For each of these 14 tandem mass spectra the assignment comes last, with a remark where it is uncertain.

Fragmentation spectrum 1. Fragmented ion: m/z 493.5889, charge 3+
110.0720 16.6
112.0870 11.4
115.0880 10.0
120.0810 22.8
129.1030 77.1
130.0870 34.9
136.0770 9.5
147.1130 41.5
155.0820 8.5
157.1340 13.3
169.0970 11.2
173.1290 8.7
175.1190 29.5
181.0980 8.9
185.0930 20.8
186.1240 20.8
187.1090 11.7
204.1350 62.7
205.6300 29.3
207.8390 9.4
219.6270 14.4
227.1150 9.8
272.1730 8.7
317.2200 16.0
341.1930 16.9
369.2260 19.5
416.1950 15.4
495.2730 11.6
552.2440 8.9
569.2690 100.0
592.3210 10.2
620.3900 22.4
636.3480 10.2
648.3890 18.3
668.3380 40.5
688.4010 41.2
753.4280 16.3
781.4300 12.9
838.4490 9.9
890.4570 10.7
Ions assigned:
y1+	175.1190
y2+	272.1730
y3+	369.2260
y7++	416.1950
b3+	341.1930
b4++	219.6270
b6+	648.3890
y6-H3PO4+	636.3480
b2-NH3+	227.1150
a6+	620.3900
immonium R-NH3	112.0870
Rank 1: SRPPPLPPTS(+79.97)PPR
Confidence: 80%
Also possible: SRPPPLPPT(+79.97)SPPR, 15%
Protein's organism: Neurospora crassa; Precursor neutral mass: 1477.745 Da

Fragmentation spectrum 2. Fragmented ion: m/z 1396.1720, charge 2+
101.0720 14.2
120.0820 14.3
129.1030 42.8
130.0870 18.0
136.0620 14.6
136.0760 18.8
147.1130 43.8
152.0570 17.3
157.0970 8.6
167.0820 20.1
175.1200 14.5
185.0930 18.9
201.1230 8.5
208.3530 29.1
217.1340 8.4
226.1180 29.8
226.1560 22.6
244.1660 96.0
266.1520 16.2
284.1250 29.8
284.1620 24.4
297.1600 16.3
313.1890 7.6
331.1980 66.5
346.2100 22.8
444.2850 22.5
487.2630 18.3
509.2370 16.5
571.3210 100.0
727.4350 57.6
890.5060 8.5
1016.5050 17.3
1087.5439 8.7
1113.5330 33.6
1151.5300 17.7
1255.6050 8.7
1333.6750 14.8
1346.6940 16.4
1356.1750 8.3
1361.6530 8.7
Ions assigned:
y1+	147.1130
y3+	346.2100
y5+	571.3210
y9+	1016.5050
y10+	1087.5439
b3+	226.1180
b6+	509.2370
y1-H2O+	129.1030
y1-NH3+	130.0870
int(PAD)	284.1250
int(LQA)	313.1890
immonium Q	101.0720
immonium F	120.0820
Rank 1: PGAPADLSAGS(+79.97)FLQAQLATTQDPQAQK
Confidence: 50%
Also possible: PGAPADLS(+79.97)AGSFLQAQLATTQDPQAQK, 35%
Protein's organism: Neurospora crassa; Precursor neutral mass: 2790.329 Da
Probable co-eluting peptide: ALPFGS(+79.97)EDARSPTYVTQYPSVLSPK, charge 2, m/z 1395.67; its peaks: y2+ 244.1660, y3+ 331.1980, y4+ 444.2850, y7+ 727.4350, y8+ 890.5060

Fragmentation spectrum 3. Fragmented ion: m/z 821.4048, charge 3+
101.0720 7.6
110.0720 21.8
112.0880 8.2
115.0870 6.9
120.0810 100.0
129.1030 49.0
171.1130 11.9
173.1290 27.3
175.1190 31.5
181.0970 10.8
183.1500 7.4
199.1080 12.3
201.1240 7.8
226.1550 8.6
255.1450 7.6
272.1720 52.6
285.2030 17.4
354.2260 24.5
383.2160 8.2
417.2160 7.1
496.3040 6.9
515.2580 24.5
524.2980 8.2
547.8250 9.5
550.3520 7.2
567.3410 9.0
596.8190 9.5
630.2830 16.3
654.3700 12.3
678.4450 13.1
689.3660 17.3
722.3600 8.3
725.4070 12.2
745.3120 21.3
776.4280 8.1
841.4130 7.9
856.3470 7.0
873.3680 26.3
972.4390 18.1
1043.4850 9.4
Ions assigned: -
Rank 1: not identified
Precursor neutral mass: 2461.193 Da

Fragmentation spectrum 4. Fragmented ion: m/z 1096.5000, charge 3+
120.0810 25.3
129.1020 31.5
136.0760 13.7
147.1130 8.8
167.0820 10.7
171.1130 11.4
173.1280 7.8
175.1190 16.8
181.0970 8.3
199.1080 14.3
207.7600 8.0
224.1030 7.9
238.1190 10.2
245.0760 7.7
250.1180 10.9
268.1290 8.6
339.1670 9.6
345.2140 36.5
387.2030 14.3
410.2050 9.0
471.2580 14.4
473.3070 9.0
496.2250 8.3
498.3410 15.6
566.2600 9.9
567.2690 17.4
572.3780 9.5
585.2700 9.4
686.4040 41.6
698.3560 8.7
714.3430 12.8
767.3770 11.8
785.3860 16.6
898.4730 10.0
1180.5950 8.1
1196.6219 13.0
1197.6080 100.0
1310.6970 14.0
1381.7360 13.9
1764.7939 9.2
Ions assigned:
y1+	147.1130
y3+	345.2140
y4+	473.3070
y5+	572.3780
y1-H2O+	129.1020
immonium F	120.0810
Rank 1: SSSPTAAAT(+79.97)PTPSASKPSSGFDDDAWDVKPTK picked at isotope +1
Confidence: 10%
Also possible: SSSPTAAATPT(+79.97)PSASKPSSGFDDDAWDVKPTK picked at isotope +1, 10%; SSS(+79.97)PTAAATPTPSASKPSSGFDDDAWDVKPTK picked at isotope +1, 10%; S(+79.97)SSPTAAATPTPSASKPSSGFDDDAWDVKPTK picked at isotope +1, 10%
Precursor neutral mass: 3286.478 Da (M+1 peak)

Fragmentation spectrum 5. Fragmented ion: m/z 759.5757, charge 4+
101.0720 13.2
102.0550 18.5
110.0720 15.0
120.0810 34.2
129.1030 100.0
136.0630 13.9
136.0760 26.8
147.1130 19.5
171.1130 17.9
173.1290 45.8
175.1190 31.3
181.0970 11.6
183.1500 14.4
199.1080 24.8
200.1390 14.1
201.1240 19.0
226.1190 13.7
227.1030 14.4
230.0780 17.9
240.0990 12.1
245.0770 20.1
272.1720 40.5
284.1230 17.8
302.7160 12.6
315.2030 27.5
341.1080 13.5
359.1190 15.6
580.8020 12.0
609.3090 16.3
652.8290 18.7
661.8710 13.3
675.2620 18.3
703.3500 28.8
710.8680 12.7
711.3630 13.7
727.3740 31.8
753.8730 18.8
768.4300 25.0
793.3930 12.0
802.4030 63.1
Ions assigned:
y1+	175.1190
y2+	272.1720
b3+	230.0780
b4+	359.1190
y11-H3PO4++	580.8020
y12-H3PO4++	609.3090
y13-H3PO4++	652.8290
y14-H3PO4++	703.3500
y15-H3PO4++	753.8730
y16-H3PO4++	802.4030
b4-H2O+	341.1080
int(PEG)	284.1230
int(PEGFED)	675.2620
immonium Q	101.0720
immonium E	102.0550
immonium H	110.0720
immonium F	120.0810
Rank 1: GGDEQPEGFEDATPTTSGPSSGHS(+79.97)PTRPR picked at isotope +1
Confidence: 50%
Also possible: GGDEQPEGFEDATPTTSGPS(+79.97)SGHSPTRPR picked at isotope +1, 15%; GGDEQPEGFEDATPTTSGPSS(+79.97)GHSPTRPR picked at isotope +1, 15%; GGDEQPEGFEDATPTTSGPSSGHSPT(+79.97)RPR picked at isotope +1, 5%
Protein's organism: Neurospora crassa; Precursor neutral mass: 3034.274 Da (M+1 peak)

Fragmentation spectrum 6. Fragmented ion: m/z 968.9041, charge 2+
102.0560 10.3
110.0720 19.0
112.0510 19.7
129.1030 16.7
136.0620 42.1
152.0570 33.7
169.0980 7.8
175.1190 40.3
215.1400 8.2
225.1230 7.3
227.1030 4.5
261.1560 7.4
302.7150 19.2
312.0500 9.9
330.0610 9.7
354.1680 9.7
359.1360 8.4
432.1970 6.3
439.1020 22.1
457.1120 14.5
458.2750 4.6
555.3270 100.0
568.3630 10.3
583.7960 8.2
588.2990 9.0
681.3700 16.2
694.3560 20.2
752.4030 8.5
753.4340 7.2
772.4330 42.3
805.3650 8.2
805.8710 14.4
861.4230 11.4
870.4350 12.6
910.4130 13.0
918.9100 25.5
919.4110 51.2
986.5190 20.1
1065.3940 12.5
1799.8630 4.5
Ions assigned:
y1+	175.1190
y4+	458.2750
y5+	555.3270
y7-H3PO4+	681.3700
y8-H3PO4+	752.4030
y10-H3PO4+	986.5190
b2-H2O+	225.1230
b3-H2O+	354.1680
a1+	102.0560
a2+	215.1400
p-H3PO4++	919.4110
immonium H	110.0720
Rank 1: ELEANQS(+79.97)PHAGS(+79.97)PPSVR picked at isotope +1
Confidence: 90%
Modifications: phosphorylation on S7 and phosphorylation on S12; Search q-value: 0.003; Protein's organism: Neurospora crassa; Precursor neutral mass: 1935.794 Da (M+1 peak)

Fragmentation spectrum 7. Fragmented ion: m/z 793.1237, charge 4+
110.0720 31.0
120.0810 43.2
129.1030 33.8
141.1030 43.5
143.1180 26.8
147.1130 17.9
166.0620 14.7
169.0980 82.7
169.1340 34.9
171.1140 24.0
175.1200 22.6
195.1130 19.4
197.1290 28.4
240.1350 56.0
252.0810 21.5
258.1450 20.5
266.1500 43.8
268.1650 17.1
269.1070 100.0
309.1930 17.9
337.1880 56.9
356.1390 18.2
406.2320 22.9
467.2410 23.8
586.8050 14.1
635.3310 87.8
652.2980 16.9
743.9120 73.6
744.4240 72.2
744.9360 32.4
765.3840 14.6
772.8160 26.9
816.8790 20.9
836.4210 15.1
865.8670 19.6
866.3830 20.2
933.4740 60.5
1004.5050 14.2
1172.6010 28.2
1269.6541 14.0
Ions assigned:
y1+	147.1130
y4+	406.2320
y6+	652.2980
y7+	765.3840
y8+	836.4210
y9+	933.4740
y9++	467.2410
y10+	1004.5050
y12+	1172.6010
y12++	586.8050
y13+	1269.6541
y13++	635.3310
b2+	269.1070
b3+	356.1390
b16++	865.8670
y1-H2O+	129.1030
b14-H2O++	772.8160
b16-H3PO4++	816.8790
int(PA-CO)	141.1030
int(AV-CO)	143.1180
int(PA)	169.0980
int(AV)	171.1140
int(PP)	195.1130
int(PAA)	240.1350
int(APP)	266.1500
int(PAV)	268.1650
int(APPA)	337.1880
immonium H	110.0720
Rank 1: MHSSVESERPAS(+79.97)PSPAVAPPAAPAIMDSTAK
Confidence: 35%
Also possible: MHSSVESERPASPS(+79.97)PAVAPPAAPAIMDSTAK, 20%; MHSS(+79.97)VESERPASPSPAVAPPAAPAIMDSTAK, 15%; MHSSVES(+79.97)ERPASPSPAVAPPAAPAIMDSTAK, 15%
Protein's organism: Neurospora crassa; Precursor neutral mass: 3168.466 Da

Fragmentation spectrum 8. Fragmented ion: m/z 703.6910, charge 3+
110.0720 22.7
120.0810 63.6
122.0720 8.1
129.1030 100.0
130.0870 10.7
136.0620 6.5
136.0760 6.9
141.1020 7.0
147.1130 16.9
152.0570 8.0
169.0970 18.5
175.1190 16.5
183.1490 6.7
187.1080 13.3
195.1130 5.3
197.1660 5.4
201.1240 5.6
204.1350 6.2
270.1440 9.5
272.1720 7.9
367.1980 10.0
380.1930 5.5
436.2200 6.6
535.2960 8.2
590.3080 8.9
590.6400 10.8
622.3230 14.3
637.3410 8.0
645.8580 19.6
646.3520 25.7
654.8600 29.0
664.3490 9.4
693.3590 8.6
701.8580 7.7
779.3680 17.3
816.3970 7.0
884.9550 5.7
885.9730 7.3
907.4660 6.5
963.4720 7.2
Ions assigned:
y1+	147.1130
y1-H2O+	129.1030
y1-NH3+	130.0870
y4-H3PO4+	436.2200
y5-H3PO4+	535.2960
y6-H3PO4+	622.3230
y7-H3PO4++	380.1930
y8-H3PO4+	816.3970
y9-H3PO4+	963.4720
y14-H3PO4++	701.8580
y18-H3PO4++	884.9550
int(PAT)	270.1440
int(PPAT)	367.1980
immonium H	110.0720
immonium F	120.0810
immonium Y	136.0760
Rank 1: KIPPATPSAALFGHSVGS(+79.97)YK picked at isotope +1
Confidence: 70%
Also possible: KIPPATPSAALFGHS(+79.97)VGSYK picked at isotope +1, 20%
Protein's organism: Neurospora crassa; Precursor neutral mass: 2108.051 Da (M+1 peak)

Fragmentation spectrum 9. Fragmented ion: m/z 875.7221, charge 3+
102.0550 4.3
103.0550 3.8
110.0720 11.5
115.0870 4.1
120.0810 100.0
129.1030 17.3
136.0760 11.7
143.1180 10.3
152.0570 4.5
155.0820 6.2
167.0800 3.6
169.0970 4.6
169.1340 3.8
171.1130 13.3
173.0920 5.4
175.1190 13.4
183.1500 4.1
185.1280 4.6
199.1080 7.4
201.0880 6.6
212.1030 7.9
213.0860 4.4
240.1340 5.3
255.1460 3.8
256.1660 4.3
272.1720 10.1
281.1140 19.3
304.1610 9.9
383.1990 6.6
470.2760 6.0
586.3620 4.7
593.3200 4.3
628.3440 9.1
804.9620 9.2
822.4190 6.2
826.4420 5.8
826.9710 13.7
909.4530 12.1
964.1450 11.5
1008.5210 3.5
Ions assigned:
y1+	175.1190
y2+	272.1720
y4+	470.2760
y6+	628.3440
y8+	822.4190
y9+	909.4530
y10+	1008.5210
b2+	199.1080
y2-NH3+	255.1460
a2+	171.1130
immonium H	110.0720
immonium Y	136.0760
Rank 1: TPNGDTRPMS(+79.97)PMSYVSGHGTPTPR picked at isotope +2
Confidence: 55%
Also possible: TPNGDTRPMSPMS(+79.97)YVSGHGTPTPR picked at isotope +2, 25%
Precursor neutral mass: 2624.144 Da (M+2 peak)

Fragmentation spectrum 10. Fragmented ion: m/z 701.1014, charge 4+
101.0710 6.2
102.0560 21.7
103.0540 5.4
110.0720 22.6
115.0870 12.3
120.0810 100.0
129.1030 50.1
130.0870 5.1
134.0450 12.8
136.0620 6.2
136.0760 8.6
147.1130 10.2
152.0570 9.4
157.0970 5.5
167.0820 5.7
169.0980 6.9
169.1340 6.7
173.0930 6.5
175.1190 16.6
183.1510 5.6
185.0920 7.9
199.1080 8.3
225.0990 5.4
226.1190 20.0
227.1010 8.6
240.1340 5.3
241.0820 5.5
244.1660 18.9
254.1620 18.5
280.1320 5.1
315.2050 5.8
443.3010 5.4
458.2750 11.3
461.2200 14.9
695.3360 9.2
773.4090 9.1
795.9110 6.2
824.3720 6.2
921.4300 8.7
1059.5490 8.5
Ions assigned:
y1+	175.1190
y4+	458.2750
y10+	1059.5490
y15++	795.9110
b2+	254.1620
b7-H3PO4+	773.4090
immonium Q	101.0710
immonium E	102.0560
immonium H	110.0720
immonium F	120.0810
Rank 1: RPHS(+79.97)AIEPQLPSFSLGADTEKPVSR picked at isotope +2
Confidence: 70%
Precursor neutral mass: 2800.376 Da (M+2 peak)

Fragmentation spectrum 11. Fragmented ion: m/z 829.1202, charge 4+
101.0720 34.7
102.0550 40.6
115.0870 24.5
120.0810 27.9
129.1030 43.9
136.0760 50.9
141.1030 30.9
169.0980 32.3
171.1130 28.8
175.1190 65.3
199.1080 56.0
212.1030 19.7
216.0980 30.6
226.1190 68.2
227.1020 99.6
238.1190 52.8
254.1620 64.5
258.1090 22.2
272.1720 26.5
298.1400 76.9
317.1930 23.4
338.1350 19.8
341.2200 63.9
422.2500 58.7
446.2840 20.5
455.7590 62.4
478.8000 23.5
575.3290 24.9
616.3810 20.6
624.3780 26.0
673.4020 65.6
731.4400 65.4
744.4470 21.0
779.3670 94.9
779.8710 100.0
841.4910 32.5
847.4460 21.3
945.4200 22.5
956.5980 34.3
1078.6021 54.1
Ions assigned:
y1+	175.1190
y6+	616.3810
y7+	673.4020
y8+	744.4470
y9+	841.4910
b2+	171.1130
y10-H3PO4++	455.7590
y12-H3PO4+	1078.6021
y13-H3PO4++	575.3290
int(TGG)	216.0980
int(PAG)	226.1190
int(PEA)	298.1400
immonium Q	101.0720
immonium E	102.0550
immonium Y	136.0760
Rank 1: GLELHATGGS(+79.97)ASQEQYEPEAPAS(+79.97)PAGGISALR picked at isotope +2
Confidence: 30%
Also possible: GLELHATGGSAS(+79.97)QEQYEPEAPAS(+79.97)PAGGISALR picked at isotope +2, 30%; GLELHAT(+79.97)GGSASQEQYEPEAPAS(+79.97)PAGGISALR picked at isotope +2, 25%; GLELHATGGSASQEQY(+79.97)EPEAPAS(+79.97)PAGGISALR picked at isotope +2, 5%
Protein's organism: Neurospora crassa; Precursor neutral mass: 3312.452 Da (M+2 peak)

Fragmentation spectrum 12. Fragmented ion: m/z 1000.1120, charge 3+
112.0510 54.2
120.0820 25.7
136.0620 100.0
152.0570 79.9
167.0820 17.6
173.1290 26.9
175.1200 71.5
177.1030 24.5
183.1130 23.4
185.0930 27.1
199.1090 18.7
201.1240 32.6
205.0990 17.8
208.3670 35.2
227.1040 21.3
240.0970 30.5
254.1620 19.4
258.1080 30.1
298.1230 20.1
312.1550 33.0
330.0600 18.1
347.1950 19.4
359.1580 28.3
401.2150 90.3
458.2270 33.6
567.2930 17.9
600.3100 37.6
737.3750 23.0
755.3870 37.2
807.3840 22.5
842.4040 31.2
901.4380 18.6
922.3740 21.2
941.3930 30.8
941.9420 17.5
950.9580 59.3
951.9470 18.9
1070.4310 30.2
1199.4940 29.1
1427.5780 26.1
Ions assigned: -
Rank 1: none found
Precursor neutral mass: 2997.314 Da

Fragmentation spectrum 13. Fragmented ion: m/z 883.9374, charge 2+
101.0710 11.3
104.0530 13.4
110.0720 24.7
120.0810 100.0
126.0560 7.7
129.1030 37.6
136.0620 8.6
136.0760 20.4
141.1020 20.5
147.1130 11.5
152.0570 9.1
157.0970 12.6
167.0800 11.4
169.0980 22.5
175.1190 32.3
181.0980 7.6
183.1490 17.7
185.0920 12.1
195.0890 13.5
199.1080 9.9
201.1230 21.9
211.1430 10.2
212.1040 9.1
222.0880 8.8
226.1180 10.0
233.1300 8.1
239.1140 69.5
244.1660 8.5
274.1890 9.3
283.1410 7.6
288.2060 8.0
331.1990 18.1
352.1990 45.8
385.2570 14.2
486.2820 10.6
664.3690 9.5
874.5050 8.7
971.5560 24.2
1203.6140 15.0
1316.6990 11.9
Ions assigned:
y1+	175.1190
y2+	288.2060
y3+	385.2570
b2+	239.1140
b3+	352.1990
y11-H3PO4+	1203.6140
y12-H3PO4+	1316.6990
immonium Q	101.0710
immonium H	110.0720
immonium Y	136.0760
Rank 1: THLLGSNSQYS(+79.97)LPLR picked at isotope +1
Confidence: 35%
Also possible: THLLGSNS(+79.97)QYSLPLR picked at isotope +1, 30%; THLLGS(+79.97)NSQYSLPLR picked at isotope +1, 20%
Protein's organism: Neurospora crassa; Precursor neutral mass: 1765.860 Da (M+1 peak)

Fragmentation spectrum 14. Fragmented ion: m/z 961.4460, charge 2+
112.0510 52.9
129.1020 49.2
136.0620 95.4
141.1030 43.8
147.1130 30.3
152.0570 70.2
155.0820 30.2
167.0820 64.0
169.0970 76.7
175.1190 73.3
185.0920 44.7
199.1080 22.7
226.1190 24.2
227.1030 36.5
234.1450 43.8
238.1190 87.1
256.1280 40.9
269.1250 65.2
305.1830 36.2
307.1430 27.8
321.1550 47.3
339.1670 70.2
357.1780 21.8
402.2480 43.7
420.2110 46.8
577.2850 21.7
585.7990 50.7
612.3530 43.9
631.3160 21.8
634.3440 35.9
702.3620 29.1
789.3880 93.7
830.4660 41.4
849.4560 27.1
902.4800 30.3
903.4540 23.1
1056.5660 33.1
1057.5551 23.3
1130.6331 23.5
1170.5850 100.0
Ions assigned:
y1+	147.1130
y2+	234.1450
y3+	305.1830
y4+	420.2110
y6+	634.3440
y8+	830.4660
y10+	1056.5660
b2+	169.0970
b4+	357.1780
y1-H2O+	129.1020
b4-H2O+	339.1670
a2+	141.1030
Rank 1: PATSPSGTS(+79.97)PEPVTIDASK
Confidence: 55%
Also possible: PATSPS(+79.97)GTSPEPVTIDASK, 15%; PATSPSGT(+79.97)SPEPVTIDASK, 15%; PATS(+79.97)PSGTSPEPVTIDASK, 10%
Protein's organism: Neurospora crassa; Precursor neutral mass: 1920.877 Da

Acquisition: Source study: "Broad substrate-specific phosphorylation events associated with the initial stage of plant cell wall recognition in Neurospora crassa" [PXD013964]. The sample analysed here came from Neurospora crassa. Enzyme used for proteolysis: trypsin. Data were collected on Q Exactive.